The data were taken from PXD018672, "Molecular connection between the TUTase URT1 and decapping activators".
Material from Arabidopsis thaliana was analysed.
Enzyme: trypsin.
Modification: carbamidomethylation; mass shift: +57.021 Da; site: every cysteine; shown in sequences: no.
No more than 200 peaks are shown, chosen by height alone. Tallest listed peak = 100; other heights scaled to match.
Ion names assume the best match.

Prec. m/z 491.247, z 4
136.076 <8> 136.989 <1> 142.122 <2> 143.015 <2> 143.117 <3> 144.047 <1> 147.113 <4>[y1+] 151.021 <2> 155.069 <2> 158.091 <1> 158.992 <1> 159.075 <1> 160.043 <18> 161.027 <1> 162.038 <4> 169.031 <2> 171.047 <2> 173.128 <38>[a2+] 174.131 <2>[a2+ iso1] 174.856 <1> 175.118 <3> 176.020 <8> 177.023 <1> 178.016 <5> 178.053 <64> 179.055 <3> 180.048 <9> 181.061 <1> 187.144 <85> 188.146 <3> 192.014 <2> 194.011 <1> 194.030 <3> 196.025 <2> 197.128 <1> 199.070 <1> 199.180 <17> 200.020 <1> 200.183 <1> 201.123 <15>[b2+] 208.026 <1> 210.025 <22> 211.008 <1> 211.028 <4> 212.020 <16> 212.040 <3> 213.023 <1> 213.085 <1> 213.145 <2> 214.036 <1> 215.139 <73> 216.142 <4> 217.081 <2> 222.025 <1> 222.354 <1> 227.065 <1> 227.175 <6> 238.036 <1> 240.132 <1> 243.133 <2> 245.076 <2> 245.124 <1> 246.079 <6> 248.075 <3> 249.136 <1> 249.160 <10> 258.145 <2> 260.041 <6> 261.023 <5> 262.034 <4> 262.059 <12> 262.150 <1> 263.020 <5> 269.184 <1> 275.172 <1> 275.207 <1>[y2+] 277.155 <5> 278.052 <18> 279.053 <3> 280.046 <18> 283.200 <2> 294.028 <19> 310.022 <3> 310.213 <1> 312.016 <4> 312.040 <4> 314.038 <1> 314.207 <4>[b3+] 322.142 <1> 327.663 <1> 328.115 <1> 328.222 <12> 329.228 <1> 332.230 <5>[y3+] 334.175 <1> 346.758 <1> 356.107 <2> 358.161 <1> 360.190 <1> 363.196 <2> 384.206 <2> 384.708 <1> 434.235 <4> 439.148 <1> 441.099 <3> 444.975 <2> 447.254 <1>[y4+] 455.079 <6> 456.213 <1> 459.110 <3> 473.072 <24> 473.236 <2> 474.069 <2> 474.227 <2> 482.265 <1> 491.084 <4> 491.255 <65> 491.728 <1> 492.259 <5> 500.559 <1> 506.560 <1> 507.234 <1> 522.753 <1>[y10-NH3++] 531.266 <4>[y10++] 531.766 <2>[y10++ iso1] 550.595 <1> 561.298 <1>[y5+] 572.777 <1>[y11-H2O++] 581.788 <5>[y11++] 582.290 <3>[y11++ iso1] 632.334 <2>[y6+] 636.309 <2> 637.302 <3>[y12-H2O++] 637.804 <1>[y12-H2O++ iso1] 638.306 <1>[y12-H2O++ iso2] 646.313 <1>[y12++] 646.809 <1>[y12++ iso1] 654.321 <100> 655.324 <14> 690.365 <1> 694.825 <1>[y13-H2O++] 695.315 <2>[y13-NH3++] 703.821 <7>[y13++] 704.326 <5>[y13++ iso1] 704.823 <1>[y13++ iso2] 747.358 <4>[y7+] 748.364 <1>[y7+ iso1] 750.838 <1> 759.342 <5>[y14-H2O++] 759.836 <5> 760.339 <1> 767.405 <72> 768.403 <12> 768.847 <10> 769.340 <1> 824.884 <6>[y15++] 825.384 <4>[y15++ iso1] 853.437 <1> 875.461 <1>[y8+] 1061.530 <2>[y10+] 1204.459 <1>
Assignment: SLLLEDETGEKDANDGKK
Match probability: 0.90
Mods: none
Elemental formula: C81H136N22O34
Monoisotopic mass: 1960.9589 Da
Observed mass: 1960.959 Da
Order taken from the database: S1-L2, L4-E5, G9-E10